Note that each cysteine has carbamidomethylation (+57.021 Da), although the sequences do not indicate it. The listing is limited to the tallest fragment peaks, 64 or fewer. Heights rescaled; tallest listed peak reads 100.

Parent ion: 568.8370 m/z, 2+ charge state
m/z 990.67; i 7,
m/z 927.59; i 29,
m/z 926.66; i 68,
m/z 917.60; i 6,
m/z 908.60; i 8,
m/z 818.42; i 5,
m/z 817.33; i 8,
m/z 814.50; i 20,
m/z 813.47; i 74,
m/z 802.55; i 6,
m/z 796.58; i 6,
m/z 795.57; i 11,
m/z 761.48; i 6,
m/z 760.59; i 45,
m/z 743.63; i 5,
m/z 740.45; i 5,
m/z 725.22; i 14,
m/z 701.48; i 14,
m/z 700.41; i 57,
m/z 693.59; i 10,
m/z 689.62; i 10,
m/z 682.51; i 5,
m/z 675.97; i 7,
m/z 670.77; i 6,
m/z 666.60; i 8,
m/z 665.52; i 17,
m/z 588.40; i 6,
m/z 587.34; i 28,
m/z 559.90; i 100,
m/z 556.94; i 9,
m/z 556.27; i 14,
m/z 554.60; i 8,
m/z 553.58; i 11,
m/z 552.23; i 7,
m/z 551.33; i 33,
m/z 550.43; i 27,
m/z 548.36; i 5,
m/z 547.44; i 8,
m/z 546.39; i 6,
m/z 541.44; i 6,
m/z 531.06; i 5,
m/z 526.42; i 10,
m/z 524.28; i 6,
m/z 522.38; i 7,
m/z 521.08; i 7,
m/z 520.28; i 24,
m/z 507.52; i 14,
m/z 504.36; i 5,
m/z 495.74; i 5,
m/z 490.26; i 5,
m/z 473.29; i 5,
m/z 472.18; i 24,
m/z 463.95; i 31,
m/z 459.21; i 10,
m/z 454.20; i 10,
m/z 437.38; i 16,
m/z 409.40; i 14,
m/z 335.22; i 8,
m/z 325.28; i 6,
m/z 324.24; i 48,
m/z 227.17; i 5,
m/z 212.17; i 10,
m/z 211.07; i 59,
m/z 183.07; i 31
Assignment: PLIILDHSTK
Estimated probability: 99%
Not ruled out: nothing close
Modified residues: none
Precursor mass error: -0.6 ppm
Share of listed intensity explained: 70%
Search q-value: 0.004
Neutral mass: 1135.659 Da
Stretches of unproven order: S8-T9
Peak annotations: 335.22 -> y3, 472.18 -> y4, 587.34 -> y5, 700.41 -> y6, 813.47 -> y7, 926.66 -> y8, 463.95 -> y8(2+), 520.28 -> y9(2+), 211.07 -> b2, 324.24 -> b3, 437.38 -> b4, 550.43 -> b5, 665.52 -> b6, 802.55 -> b7, 990.67 -> b9, 454.20 -> y4-H2O, 795.57 -> y7-H2O, 908.60 -> y8-H2O, 183.07 -> a2, 409.40 -> a4, 559.90 -> prec-H2O(2+), 473.29 -> y4 M+1, 588.40 -> y5 M+1, 666.60 -> b6 M+1, 701.48 -> y6 M+1, 796.58 -> y7-H2O M+1, 814.50 -> y7 M+1, 927.59 -> y8 M+1

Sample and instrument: Origin (species): Trypanosoma brucei brucei TREU927. Sample details: strain: TREU927; material: affinity-purified mitoribosomal small subunit assembly intermediate. The digesting enzyme was trypsin. The mass spectrometer used for acquisition was LTQ Orbitrap Elite. Expect fragment mass errors of up to 0.5 m/z.